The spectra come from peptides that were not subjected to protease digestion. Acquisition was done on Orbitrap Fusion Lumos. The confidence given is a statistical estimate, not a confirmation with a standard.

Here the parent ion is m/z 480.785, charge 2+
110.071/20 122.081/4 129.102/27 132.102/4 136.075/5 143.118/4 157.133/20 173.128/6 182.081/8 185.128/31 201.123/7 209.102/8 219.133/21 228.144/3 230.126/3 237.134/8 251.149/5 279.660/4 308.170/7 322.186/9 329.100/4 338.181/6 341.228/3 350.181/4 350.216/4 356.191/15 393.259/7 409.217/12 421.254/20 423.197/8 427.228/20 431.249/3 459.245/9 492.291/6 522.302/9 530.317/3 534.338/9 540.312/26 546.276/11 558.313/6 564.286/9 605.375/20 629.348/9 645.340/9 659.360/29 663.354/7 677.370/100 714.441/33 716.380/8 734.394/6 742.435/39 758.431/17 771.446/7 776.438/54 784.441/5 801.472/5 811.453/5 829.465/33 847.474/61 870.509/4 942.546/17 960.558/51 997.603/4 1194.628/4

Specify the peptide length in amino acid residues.
9 residues in total.

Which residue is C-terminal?
Leucine or isoleucine, L/I.

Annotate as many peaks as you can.
132.102  y_1 +L
219.133  y_2 +S
356.191  y_3 +H
427.228  y_4 +A
540.312  y_5 +I
677.370  y_6 +H
776.438  y_7 +V
847.474  y_8 +A
185.128  b_2 +LA
421.254  b_4 +VH
534.338  b_5 +I
605.375  b_6 +A
742.435  b_7 +H
829.465  b_8 +S
201.123  y_2-H2O
338.181  y_3-H2O
409.217  y_4-H2O
522.302  y_5-H2O
659.360  y_6-H2O
758.431  y_7-H2O
811.453  b_8-H2O
157.133  a_2
393.259  a_4
714.441  a_7
801.472  a_8
960.558  prec
209.102  internal AH
237.134  internal VH
251.149  internal HI
308.170  internal AVH
322.186  internal HIA
350.216  internal VHI
459.245  internal HIAH
110.071  imm(H)

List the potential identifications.
LAVHIAHSL
ID confidence: firm, 99%
Other candidates: none

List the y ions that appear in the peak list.
y1, y2, y3, y4, y5, y6, y7 and y8.

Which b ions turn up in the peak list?
b2, b4, b5, b6, b7 and b8.